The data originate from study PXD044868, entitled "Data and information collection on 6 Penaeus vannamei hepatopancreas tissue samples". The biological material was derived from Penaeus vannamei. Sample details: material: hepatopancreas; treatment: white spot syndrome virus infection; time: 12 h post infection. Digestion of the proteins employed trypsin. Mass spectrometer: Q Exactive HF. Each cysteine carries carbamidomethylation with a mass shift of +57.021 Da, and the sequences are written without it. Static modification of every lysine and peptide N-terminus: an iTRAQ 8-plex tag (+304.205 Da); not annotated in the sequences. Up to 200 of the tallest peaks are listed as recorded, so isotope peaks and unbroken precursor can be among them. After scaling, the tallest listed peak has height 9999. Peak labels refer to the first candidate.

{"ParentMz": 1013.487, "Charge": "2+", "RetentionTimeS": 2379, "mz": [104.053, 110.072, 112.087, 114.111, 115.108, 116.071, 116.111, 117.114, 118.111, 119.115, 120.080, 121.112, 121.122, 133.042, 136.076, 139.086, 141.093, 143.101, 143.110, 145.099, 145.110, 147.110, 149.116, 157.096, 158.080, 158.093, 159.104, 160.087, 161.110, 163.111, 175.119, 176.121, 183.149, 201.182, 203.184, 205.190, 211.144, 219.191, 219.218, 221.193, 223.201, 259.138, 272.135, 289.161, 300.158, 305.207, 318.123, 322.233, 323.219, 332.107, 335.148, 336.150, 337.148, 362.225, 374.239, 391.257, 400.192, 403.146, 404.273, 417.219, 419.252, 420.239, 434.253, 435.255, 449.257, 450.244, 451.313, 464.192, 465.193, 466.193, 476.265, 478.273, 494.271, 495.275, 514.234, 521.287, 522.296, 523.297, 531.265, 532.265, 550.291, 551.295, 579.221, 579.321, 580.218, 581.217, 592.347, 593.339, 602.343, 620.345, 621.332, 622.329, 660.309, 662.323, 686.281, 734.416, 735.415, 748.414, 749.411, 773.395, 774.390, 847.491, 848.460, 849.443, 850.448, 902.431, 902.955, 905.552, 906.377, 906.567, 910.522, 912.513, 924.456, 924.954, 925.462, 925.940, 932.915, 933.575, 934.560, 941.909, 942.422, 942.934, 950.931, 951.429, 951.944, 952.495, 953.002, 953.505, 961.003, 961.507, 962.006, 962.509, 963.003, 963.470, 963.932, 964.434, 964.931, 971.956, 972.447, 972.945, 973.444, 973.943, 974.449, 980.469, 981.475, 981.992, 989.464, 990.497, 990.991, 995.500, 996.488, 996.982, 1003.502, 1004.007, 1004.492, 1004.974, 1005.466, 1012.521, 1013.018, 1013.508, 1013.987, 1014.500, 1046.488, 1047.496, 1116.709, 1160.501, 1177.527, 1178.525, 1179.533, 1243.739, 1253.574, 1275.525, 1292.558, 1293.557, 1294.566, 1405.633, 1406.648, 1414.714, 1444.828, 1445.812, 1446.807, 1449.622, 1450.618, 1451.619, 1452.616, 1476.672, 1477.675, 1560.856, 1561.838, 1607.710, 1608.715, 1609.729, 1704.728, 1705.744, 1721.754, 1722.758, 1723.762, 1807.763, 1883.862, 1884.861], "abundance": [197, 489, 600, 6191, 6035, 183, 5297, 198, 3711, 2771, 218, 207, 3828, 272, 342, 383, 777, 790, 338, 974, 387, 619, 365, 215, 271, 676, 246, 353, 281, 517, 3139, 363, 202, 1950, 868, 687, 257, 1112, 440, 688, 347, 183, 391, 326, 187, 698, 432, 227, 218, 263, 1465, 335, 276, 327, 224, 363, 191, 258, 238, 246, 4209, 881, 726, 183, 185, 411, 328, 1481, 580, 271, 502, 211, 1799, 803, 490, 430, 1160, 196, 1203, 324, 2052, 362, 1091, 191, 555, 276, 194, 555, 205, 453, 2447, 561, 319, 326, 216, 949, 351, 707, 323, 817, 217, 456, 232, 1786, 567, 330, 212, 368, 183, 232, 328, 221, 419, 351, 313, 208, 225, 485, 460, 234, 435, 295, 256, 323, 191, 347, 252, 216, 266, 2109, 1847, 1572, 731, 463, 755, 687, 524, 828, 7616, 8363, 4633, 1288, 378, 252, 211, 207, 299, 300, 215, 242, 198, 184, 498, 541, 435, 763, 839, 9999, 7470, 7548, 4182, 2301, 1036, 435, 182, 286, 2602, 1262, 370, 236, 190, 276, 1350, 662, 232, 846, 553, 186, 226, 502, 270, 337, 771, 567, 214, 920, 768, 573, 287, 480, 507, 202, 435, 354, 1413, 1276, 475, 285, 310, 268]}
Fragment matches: 175.119 [y1] | 289.161 [y2] | 417.219 [y3] | 531.265 [y4] | 660.309 [y5] | 773.395 [y6] | 902.431 [y7] | 989.464 [y8] | 1046.488 [y9] | 1177.527 [y10] | 1292.558 [y11] | 1405.633 [y12] | 1476.672 [y13] | 1607.710 [y14] | 419.252 [b1] | 550.291 [b2] | 621.332 [b3] | 734.416 [b4] | 849.443 [b5] | 1253.574 [b9] | 158.093 [y1-NH3] | 272.135 [y2-NH3] | 400.192 [y3-NH3] | 514.234 [y4-NH3] | 972.447 [y8-NH3] | 1160.501 [y10-NH3] | 1275.525 [y11-NH3] | 963.470 [b6-NH3] | 391.257 [a1] | 522.296 [a2] | 593.339 [a3] | 1004.492 [parent-H2O^2+] | 1004.974 [parent-NH3^2+] | 300.158 [AID internal] | 104.053 [immonium M] | 112.087 [immonium R-NH3] | 114.111 [reporter ion] | 115.108 [reporter ion] | 116.111 [reporter ion] | 117.114 [reporter ion] | 118.111 [reporter ion] | 119.115 [reporter ion] | 121.112 [reporter ion] | 121.122 [reporter ion] | 176.121 [y1 isotope] | 523.297 [a2 isotope] | 532.265 [y4 isotope] | 551.295 [b2 isotope] | 735.415 [b4 isotope] | 850.448 [b5 isotope] | 973.444 [y8-NH3 isotope] | 974.449 [y8-NH3 2nd isotope] | 1047.496 [y9 isotope] | 1178.525 [y10 isotope] | 1179.533 [y10 2nd isotope] | 1293.557 [y11 isotope] | 1294.566 [y11 2nd isotope] | 1406.648 [y12 isotope] | 1477.675 [y13 isotope] | 1608.715 [y14 isotope] | 1609.729 [y14 2nd isotope]
Plausible peptides:
* NMAIDMGSEIENQNR (near certain, 99%)
PTMs: only the fixed ones
Elemental formula: C74[13C]7H136N25[15N]O30S2
Intensity explained: 44%
Bond coverage: 14 of 14
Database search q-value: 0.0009
From protein: Synaptosomal-associated protein (C7M84_013203, A0A423SWU4)
Location: 167-181
Species: Penaeus vannamei